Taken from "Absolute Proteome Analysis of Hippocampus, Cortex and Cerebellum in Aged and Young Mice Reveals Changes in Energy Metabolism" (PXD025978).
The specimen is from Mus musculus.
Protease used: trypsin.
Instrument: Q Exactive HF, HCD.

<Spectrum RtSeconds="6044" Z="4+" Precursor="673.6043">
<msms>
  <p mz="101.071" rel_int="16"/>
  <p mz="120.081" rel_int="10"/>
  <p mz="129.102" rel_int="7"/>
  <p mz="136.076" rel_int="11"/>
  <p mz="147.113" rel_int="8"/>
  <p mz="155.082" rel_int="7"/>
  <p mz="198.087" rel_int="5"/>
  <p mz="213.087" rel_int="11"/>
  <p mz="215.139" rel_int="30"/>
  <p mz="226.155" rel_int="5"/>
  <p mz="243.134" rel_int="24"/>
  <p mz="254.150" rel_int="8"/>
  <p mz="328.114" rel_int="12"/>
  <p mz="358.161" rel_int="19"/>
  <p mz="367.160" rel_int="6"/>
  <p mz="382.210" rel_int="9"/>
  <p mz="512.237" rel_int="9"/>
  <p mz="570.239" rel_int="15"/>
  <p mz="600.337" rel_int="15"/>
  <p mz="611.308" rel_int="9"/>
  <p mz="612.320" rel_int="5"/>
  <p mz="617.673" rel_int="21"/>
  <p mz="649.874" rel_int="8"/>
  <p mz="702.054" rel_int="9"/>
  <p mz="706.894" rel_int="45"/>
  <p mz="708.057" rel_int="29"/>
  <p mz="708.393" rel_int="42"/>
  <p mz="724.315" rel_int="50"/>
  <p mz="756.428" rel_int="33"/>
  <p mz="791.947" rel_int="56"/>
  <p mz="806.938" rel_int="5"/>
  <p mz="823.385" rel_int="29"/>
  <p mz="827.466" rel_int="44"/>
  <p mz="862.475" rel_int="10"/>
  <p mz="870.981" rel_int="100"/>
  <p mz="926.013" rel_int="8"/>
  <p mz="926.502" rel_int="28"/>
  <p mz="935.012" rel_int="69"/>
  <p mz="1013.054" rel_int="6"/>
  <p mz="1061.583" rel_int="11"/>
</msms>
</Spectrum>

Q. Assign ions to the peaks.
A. 147.11 y1 +K; 600.34 y10++; 649.87 y11++ +V; 706.89 y12++ +N; 756.43 y13++ +V; 791.95 y14++ +A; 827.47 y15++ +A; 870.98 y16++ +S; 935.01 y17++ +Q; 1013.05 y19++ +GV; 1061.58 y20++ +P; 708.06 y20+++; 243.13 b2 +LE; 358.16 b3 +D; 570.24 b5 +PD; 724.32 b7 +PG; 823.39 b8 +V; 129.10 y1-H2O; 226.16 y2-H2O; 862.48 y16-NH3++; 926.01 y17-H2O++; 926.50 y17-NH3++; 215.14 a2; 155.08 PG internal; 213.09 DP internal; 254.15 PGV internal; 328.11 DPD internal; 367.16 PDPG internal; 382.21 PGVQ internal; 101.07 imm(Q); 708.39 y20+++ isotope

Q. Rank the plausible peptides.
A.
1. LEDPDPGVQSAAVNVICELARRNPK (almost certain)

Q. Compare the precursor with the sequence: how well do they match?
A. The theoretical value, m/z 673.6025, yields a relative error of +2.6 ppm.

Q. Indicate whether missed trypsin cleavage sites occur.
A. Missed cleavage count: 2; located after R21 and R22.

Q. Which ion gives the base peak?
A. m/z 870.981 is due to y16++, that is, the last 16 residues (SAAVNVICELARRNPK), charge 2+.